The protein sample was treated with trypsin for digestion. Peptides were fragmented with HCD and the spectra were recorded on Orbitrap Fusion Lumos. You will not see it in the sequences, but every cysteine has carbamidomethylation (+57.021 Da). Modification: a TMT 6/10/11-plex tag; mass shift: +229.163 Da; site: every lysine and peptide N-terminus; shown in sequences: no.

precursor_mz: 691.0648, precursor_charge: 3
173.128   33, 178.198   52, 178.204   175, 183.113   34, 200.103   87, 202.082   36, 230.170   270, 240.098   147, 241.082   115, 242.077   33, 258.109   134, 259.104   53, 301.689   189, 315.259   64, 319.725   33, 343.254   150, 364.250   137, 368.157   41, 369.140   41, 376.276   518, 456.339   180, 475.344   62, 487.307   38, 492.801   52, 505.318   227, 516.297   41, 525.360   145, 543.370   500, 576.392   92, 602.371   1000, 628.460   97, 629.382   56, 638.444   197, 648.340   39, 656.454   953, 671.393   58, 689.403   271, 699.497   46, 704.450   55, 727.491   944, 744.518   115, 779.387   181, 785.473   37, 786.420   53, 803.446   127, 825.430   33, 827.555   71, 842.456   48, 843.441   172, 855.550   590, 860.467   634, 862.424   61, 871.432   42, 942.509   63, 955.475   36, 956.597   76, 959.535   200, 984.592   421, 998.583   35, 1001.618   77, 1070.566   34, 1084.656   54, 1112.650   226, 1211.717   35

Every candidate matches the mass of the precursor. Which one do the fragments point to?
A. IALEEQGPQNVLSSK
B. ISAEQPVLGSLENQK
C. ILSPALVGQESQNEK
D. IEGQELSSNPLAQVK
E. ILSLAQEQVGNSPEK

ILSLAQEQVGNSPEK, candidate E.

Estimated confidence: 99%
What each peak is: {"602.37": "y3", "656.45": "b4", "727.49": "b5", "860.47": "y6", "855.55": "b6", "376.28": "y1", "543.37": "b3", "984.59": "b7", "689.40": "y4", "230.17": "intact tag", "505.32": "y2", "1112.65": "b8", "959.54": "y7", "638.44": "b4-18", "301.69": "y3^2", "456.34": "b2", "843.44": "y6-17", "343.25": "b1", "240.10": "internal-QE-18", "525.36": "b3-18", "258.11": "internal-QE", "803.45": "y5", "628.46": "a4", "200.10": "internal-AQ", "956.60": "a7", "827.56": "a6", "315.26": "a1", "942.51": "y7-17", "671.39": "y4-18", "1084.66": "a8", "786.42": "y5-17", "259.10": "internal-GNS", "842.46": "y6-18", "699.50": "a5", "487.31": "y2-18", "202.08": "internal-NS", "1211.72": "b9", "1070.57": "y8-17"}